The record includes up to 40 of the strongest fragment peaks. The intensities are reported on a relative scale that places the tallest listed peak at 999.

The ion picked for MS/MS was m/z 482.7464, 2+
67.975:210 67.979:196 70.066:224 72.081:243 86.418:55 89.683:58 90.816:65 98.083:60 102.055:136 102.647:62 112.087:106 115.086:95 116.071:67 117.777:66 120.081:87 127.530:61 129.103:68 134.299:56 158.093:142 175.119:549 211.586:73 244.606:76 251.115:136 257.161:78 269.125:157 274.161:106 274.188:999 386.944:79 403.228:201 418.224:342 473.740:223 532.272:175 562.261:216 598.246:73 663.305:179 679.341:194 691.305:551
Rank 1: ERFEEVR, near certain
Mods: none | Explained intensity: 68% | Cleavages seen: 6 of 6 | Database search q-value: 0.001 | Residues whose order the peaks leave open: none
Ion assignments:
67.975 210 unassigned
67.979 196 unassigned
70.066 224 unassigned
72.081 243 immonium V
86.418 55 unassigned
89.683 58 unassigned
90.816 65 unassigned
98.083 60 unassigned
102.055 136 a1
102.647 62 unassigned
112.087 106 immonium R-NH3
115.086 95 unassigned
116.071 67 unassigned
117.777 66 unassigned
120.081 87 immonium F
127.530 61 unassigned
129.103 68 unassigned
134.299 56 unassigned
158.093 142 y1-NH3
175.119 549 y1
211.586 73 unassigned
244.606 76 unassigned
251.115 136 unassigned
257.161 78 y2-NH3
269.125 157 b2-NH3
274.161 106 unassigned
274.188 999 y2
386.944 79 unassigned
403.228 201 y3
418.224 342 y6++
473.740 223 precursor-H2O++
532.272 175 y4
562.261 216 b4
598.246 73 unassigned
663.305 179 unassigned
679.341 194 y5
691.305 551 b5

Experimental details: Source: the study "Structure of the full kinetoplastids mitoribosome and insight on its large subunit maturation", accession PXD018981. Species in the dataset: Leishmania tarentolae and Trypanosoma cruzi cruzi. Proteins were digested with trypsin. Instrument: Q Exactive.